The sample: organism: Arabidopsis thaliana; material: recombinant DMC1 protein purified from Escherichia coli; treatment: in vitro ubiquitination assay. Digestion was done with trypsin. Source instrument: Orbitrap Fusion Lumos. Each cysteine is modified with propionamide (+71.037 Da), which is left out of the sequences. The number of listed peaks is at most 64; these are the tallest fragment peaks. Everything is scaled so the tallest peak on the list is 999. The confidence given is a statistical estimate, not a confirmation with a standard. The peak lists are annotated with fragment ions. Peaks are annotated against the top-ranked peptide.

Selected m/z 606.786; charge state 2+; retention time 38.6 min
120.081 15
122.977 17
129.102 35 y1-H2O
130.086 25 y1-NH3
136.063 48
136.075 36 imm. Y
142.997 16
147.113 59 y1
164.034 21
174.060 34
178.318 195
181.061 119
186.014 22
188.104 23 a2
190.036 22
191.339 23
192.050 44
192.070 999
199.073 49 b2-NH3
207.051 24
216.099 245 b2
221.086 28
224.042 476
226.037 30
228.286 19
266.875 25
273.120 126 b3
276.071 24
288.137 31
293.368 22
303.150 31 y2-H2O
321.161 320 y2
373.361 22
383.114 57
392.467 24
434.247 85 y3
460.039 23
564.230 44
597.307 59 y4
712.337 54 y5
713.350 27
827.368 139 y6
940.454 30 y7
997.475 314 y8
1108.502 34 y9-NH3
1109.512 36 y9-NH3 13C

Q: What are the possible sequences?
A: SQGLDDYICK (0.99)

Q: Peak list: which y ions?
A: y1, y2, y3, y4, y5, y6, y7 and y8.

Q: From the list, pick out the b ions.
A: b2 and b3.